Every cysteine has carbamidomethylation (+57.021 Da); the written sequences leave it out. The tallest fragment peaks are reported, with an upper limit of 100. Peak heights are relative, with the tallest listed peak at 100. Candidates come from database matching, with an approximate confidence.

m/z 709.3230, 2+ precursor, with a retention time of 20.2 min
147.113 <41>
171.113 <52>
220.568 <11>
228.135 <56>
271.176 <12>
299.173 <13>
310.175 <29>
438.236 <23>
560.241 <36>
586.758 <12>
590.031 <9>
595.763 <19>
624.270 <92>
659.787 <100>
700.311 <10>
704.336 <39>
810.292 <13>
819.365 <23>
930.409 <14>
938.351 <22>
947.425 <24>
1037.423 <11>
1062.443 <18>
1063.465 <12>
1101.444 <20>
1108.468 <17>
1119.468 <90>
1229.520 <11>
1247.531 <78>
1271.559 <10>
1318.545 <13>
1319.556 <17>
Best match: VAGAGDQDHEGAYK [near certain, 99%]
PTMs: none; Theoretical neutral mass: 1416.6270 Da; Explained intensity: 86%; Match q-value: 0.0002
Matched peaks: {"659.787": "y13²⁺", "624.270": "y12²⁺", "1119.468": "y10", "1247.531": "y12", "228.135": "b3", "171.113": "b2", "147.113": "y1", "704.336": "y6", "560.241": "y10²⁺", "310.175": "y2", "947.425": "y8", "819.365": "y7", "438.236": "y4", "595.763": "y11²⁺", "1062.443": "y9", "1108.468": "b12", "930.409": "y8-NH3", "299.173": "b4", "271.176": "a4", "586.758": "y11-H2O²⁺", "1229.520": "y12-H2O", "1037.423": "b11", "700.311": "parent-H2O²⁺"}

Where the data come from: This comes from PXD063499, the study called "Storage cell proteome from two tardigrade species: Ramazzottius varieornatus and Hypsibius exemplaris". Species in the dataset: Ramazzottius varieornatus and Hypsibius exemplaris. Sample details: material: storage cells; treatment: starved 48 h. The proteins were cleaved with trypsin. Acquisition: HCD on Orbitrap Exploris 480.